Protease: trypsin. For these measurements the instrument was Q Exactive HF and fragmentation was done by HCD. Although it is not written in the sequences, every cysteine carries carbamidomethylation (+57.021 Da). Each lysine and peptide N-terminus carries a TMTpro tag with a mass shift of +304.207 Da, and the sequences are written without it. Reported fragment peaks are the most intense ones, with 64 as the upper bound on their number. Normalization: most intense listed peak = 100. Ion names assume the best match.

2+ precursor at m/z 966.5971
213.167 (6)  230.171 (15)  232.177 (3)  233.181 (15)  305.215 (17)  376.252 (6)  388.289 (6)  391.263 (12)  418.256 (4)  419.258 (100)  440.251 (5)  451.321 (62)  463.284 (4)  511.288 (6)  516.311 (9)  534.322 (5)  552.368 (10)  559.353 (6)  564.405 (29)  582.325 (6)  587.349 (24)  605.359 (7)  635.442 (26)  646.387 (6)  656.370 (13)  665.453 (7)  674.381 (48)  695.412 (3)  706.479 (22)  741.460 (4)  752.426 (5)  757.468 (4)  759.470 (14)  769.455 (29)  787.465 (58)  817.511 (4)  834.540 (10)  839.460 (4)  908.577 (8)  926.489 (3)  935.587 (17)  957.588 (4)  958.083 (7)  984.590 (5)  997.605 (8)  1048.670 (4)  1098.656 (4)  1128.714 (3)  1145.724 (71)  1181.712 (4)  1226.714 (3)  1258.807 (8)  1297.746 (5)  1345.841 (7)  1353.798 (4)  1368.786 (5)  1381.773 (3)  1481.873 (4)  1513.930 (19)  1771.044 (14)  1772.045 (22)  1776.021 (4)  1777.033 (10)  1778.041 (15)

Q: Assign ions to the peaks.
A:
- b1, 419.258
- y8, 1145.724
- y1, 451.321
- b5, 787.465
- b4, 674.381
- y2, 564.405
- b5-H2O, 769.455
- y3, 635.442
- b3, 587.349
- y4, 706.479
- y12, 1513.930
- cleaved tag, 305.215
- y6, 935.587
- a5, 759.470
- b4-H2O, 656.370
- a1, 391.263
- y5, 834.540
- b2, 516.311
- y9, 1258.807
- b7, 997.605
- prec-NH3++, 958.083
- y10, 1345.841
- a3, 559.353
- int PLTQAA, 582.325
- a4, 646.387
- int PLTQA, 511.288
- b11, 1368.786
- b10, 1297.746
- int PLTQ, 440.251
- y5-NH3, 817.511
- b12, 1481.873
- y7, 1048.670
- b8, 1098.656
- prec-H2O++, 957.588
- y12++, 757.468
- b9, 1226.714

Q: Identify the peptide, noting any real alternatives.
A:
1. NPASLPLTQAALK (99%)
Likely also present: ASAAFSSVGSVITK (2+), giving b2 463.284, b3 534.322, y2 552.368, b4 605.359, y3 665.453, b5 752.426, b6 839.460, y6 908.577, b7 926.489, y9 1181.712, b12 1381.773